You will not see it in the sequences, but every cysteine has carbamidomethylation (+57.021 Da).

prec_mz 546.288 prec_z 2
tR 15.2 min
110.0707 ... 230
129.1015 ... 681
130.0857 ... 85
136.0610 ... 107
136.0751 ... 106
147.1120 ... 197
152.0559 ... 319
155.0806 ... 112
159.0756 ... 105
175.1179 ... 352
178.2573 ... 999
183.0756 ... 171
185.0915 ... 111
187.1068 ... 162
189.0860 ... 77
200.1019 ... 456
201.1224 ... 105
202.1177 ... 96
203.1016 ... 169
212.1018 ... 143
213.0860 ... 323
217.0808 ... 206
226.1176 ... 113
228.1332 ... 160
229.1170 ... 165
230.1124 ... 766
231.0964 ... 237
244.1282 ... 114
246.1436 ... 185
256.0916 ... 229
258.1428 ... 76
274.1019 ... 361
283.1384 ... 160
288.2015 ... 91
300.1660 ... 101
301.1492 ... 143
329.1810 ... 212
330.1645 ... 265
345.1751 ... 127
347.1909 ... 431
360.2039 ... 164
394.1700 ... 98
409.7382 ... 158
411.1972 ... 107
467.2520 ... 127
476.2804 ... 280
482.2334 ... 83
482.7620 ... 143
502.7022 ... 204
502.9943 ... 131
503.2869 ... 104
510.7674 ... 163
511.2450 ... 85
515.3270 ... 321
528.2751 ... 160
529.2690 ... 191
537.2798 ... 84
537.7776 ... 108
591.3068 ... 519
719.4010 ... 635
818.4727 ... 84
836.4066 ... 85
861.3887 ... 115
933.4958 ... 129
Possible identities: {"ASDVKDTSLR": "confident"}
Modifications: none
Molecular formula: C44H78N14O18
Theoretical neutral mass: 1090.5619 Da
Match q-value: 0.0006
What each peak is: y6 at 719.4010, y5 at 591.3068, b3 at 274.1019, y1 at 175.1179, y4 at 476.2804, b3-H2O at 256.0916, y6++ at 360.2039, y9++ at 510.7674, y7++ at 409.7382, y8 at 933.4958, internal KDT at 345.1751, y8++ at 467.2520, precursor-NH3++ at 537.7776, b2 at 159.0756, y2 at 288.2015, precursor-H2O++ at 537.2798, y7 at 818.4727

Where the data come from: The peptides come from proteins digested with trypsin. The measurements used Orbitrap Fusion Lumos as the mass spectrometer and HCD for fragmentation.